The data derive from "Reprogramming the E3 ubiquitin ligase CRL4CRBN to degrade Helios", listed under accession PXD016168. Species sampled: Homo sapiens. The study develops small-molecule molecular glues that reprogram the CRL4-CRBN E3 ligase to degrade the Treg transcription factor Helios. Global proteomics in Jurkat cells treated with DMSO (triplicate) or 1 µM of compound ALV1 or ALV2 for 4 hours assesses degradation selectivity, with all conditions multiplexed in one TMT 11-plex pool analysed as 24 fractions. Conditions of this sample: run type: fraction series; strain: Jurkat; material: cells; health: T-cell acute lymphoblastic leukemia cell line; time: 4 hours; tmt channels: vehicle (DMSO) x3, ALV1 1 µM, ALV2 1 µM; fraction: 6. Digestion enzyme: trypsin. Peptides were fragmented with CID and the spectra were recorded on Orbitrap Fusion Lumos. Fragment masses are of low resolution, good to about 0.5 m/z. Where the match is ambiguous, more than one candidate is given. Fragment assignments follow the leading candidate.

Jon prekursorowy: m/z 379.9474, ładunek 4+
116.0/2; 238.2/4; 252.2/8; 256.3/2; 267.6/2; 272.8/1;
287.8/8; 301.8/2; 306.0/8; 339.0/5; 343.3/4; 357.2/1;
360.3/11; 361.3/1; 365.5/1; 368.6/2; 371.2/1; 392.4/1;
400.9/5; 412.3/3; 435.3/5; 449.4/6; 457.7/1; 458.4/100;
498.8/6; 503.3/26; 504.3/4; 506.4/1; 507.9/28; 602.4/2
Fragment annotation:
  400.9 y(6)²⁺
  458.4 y(7)²⁺
  306.0 y(7)³⁺
  507.9 y(8)²⁺
  339.0 y(8)³⁺
  343.3 b(1)
  503.3 b(2)
  252.2 b(2)²⁺
  602.4 b(3)
  504.3 b(2) M+1
Leading candidate: [+229.1629]-LC[+57.0215]VN[+0.9840]GHFFHR
Confidence: tentative
Measured neutral mass: 1515.760 Da